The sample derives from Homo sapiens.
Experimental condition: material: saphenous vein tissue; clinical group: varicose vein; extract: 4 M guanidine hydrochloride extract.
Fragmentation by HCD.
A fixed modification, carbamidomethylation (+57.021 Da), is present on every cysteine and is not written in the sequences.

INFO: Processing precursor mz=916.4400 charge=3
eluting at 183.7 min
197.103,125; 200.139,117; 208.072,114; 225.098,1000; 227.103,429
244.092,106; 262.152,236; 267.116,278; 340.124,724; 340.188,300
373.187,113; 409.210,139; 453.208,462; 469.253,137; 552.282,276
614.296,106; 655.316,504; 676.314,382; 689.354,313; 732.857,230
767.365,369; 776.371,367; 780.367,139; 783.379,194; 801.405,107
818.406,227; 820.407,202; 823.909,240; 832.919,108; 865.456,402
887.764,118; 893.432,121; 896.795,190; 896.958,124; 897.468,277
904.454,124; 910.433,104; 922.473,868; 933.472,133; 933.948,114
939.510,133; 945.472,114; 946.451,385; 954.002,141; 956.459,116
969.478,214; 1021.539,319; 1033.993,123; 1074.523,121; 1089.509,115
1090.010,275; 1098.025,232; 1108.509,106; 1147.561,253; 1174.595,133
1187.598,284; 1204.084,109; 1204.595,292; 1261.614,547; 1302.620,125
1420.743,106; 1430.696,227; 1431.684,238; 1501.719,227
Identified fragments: y2 262.152, y6 689.354, y7 818.406, y8 946.451, y9 1074.523, y10 1187.598, y11 1302.620, y12 1430.696, y13 1501.719, y16²⁺ 933.948, y17²⁺ 969.478, y18²⁺ 1033.993, y19²⁺ 1098.025, y20²⁺ 1147.561, y21²⁺ 1204.084, y22²⁺ 1261.614, b2 225.098, b3 340.124, b4 453.208, b5 552.282, b10 1108.509, b14²⁺ 780.367, y19-NH3²⁺ 1089.509, b11-H2O²⁺ 614.296, b17-NH3²⁺ 956.459, a2 197.103, prec-NH3³⁺ 910.433, int QD 244.092, y19-NH3²⁺ M+1 1090.010, y21²⁺ M+1 1204.595
Leading candidate: SHDLVQEAIDHAQDLQQEANELSR selected as M+1
Certainty: high
Mods: none | Molecular formula: C113H180N36O44 | Calculated mass: 2745.2954 Da | Organism: Homo sapiens | Neutral mass: 2746.298 Da (M+1 peak) | Order not shown by the fragments: S1-H2, I9-D10, A19-L22, S23-R24